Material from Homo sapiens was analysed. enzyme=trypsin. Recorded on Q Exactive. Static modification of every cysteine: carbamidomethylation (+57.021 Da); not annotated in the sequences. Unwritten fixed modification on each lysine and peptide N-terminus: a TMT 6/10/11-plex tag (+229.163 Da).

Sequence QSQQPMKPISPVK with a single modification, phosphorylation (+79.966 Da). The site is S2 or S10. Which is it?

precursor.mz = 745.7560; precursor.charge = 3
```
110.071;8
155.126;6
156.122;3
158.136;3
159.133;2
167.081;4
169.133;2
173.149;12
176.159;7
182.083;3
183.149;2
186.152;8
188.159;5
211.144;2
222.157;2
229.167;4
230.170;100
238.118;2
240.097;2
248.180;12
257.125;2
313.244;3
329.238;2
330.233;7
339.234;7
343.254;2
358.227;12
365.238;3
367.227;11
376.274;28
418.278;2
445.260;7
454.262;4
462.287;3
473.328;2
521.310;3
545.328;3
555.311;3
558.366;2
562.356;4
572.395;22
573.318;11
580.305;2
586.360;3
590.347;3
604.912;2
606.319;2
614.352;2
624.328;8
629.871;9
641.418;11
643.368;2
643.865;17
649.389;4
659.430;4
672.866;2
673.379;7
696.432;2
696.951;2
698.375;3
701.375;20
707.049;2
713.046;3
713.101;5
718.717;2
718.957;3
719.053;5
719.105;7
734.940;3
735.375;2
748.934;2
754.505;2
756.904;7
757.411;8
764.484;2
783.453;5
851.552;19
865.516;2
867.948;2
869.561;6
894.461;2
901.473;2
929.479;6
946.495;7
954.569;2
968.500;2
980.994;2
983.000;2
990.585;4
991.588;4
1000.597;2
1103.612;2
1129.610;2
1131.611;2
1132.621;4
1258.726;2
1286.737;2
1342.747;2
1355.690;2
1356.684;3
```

b3 at 573.318, b7++ at 643.865 and b4 at 701.375 can be matched with the modification on S10, but not with it on S2. S10 is the site: QSQQPMKPIS(+79.97)PVK.

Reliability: secure, 99%
Annotated peaks: 230.170 -> intact tag | 330.233 -> a1 | 358.227 -> b1 | 376.274 -> y1 | 445.260 -> b2 | 545.328 -> a3 | 555.311 -> b3-H2O | 572.395 -> y3 | 573.318 -> b3 | 586.360 -> internal PMK | 604.912 -> y7-H3PO4++ | 641.418 -> y4-H3PO4 | 643.865 -> b7++ | 673.379 -> a4 | 701.375 -> b4 | 713.101 -> p-H3PO4+++ | 718.957 -> y9-H3PO4++ | 748.934 -> b9++ | 754.505 -> y5-H3PO4 | 851.552 -> y6-H3PO4